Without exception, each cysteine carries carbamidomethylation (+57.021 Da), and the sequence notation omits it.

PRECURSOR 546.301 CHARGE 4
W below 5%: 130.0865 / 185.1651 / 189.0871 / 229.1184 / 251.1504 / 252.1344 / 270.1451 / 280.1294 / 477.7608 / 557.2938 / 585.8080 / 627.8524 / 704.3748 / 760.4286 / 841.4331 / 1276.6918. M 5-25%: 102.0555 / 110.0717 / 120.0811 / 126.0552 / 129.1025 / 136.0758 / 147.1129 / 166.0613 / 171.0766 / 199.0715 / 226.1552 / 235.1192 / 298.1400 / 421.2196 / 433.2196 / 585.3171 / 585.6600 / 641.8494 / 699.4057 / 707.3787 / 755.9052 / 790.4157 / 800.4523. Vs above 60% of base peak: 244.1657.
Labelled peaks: 102.0555 -> a1 | 110.0717 -> imm H | 129.1025 -> y1-H2O | 130.0865 -> y1-NH3 | 147.1129 -> y1 | 189.0871 -> a2 | 199.0715 -> b2-H2O | 226.1552 -> y2-H2O | 229.1184 -> internal Q(+0.98)V | 235.1192 -> internal PH | 244.1657 -> y2 | 251.1504 -> internal HL | 298.1400 -> b3-H2O | 699.4057 -> y7 | 704.3748 -> internal PHLQ(+0.98)VQ | 760.4286 -> y14^2+ | 790.4157 -> b15-H2O^2+ | 800.4523 -> y8
Suggested sequence: ESVLPHLQ(+0.98)VQHLTGGLIDPK - possible; else ESVLPHLQVQ(+0.98)HLTGGLIDPK - possible
Protein: Envoplakin (EVPL, Q92817)
Position in protein: 1929-1948
Taxon: Homo sapiens
Precursor neutral mass: 2181.175 Da

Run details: The sample originates from Homo sapiens. Sample details: material: saliva; clinical group: healthy; fraction: 5. The sample was digested using trypsin. Fragmentation used: HCD.